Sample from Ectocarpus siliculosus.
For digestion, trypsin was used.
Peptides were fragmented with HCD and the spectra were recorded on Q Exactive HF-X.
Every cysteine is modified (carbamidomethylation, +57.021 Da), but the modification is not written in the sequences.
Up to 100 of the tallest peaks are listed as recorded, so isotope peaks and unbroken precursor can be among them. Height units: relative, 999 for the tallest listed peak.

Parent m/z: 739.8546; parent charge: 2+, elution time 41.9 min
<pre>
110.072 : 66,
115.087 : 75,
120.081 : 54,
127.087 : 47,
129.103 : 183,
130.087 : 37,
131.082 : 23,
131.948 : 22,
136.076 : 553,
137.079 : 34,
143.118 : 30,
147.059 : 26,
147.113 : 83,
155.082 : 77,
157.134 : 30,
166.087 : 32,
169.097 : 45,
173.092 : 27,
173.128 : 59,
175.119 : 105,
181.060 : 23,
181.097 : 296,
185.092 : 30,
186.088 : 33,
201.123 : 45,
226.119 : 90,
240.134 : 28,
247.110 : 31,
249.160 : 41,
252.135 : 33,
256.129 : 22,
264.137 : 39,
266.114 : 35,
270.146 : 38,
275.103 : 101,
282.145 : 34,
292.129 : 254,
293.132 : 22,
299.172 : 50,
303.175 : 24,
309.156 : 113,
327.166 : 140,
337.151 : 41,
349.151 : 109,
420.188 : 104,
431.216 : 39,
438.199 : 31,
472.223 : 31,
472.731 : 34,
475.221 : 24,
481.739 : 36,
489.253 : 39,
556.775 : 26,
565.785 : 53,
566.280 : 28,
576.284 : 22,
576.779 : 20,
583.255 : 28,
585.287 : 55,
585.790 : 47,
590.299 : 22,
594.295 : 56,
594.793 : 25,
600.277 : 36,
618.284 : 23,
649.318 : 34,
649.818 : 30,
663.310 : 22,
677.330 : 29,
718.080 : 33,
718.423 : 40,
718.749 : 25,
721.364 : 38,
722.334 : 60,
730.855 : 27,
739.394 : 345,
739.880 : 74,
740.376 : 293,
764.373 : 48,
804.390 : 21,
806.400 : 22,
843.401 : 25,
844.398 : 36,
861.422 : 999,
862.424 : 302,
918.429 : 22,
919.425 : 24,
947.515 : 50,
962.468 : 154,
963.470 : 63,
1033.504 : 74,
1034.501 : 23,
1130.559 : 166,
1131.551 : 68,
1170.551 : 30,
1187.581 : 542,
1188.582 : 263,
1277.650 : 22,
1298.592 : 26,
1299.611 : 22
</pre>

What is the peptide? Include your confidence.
{"YQGPATPSSTWQR": "99%"}

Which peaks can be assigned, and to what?
175.119,y1
303.175,y2
489.253,y3
590.299,y4
677.330,y5
764.373,y6
861.422,y7
431.216,y7++
962.468,y8
481.739,y8++
1033.504,y9
1130.559,y10
565.785,y10++
1187.581,y11
594.295,y11++
292.129,b2
349.151,b3
618.284,b6
472.223,y3-NH3
843.401,y7-H2O
844.398,y7-NH3
472.731,y8-H2O++
556.775,y10-H2O++
1170.551,y11-NH3
585.287,y11-H2O++
649.318,y12-H2O++
275.103,b2-NH3
600.277,b6-H2O
264.137,a2
730.855,p-H2O++
127.087,internal GP-CO
155.082,internal GP
169.097,internal PA
173.092,internal AT
185.092,internal PS
186.088,internal QG
226.119,internal GPA
252.135,internal PAT-H2O
270.146,internal PAT
327.166,internal GPAT
136.076,Imm-Y
137.079,Imm-Y isotope
293.132,b2 isotope
585.790,y11-H2O++ isotope
594.793,y11++ isotope
649.818,y12-H2O++ isotope
862.424,y7 isotope
963.470,y8 isotope
1034.501,y9 isotope
1188.582,y11 isotope

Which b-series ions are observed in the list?
b2, b3 and b6.